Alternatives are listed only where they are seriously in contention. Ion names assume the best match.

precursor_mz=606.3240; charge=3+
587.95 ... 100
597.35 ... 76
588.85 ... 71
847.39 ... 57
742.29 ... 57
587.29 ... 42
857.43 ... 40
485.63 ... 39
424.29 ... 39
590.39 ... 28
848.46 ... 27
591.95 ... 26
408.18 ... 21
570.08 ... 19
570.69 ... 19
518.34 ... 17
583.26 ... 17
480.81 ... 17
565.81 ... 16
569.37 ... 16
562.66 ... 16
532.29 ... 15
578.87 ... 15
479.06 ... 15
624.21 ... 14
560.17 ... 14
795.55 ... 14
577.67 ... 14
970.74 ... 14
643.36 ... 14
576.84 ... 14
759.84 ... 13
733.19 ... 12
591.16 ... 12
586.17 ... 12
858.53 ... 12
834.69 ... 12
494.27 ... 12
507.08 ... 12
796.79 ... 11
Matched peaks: 424.29: y7^2+, 480.81: y8^2+, 485.63: b9^2+, 494.27: y4, 587.95: y10^2+, 643.36: b6, 742.29: b7, 847.39: y7, 848.46: y7 iso1, 857.43: b8, 858.53: b8 iso1
Proposed peptide: RSVTAQVDLPQQEFAK (0.90)
Calculated mass: 1815.9479 Da | Precursor mass error: +1.2 ppm | Share of listed intensity explained: 41% | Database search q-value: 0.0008 | Precursor neutral mass: 1815.950 Da | Order not fixed by the main ion series: R1-Q6, P10-Q12, E13-K16

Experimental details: Digestion enzyme: trypsin. The data come from LTQ Orbitrap Elite. Expect fragment mass errors of up to 0.5 m/z.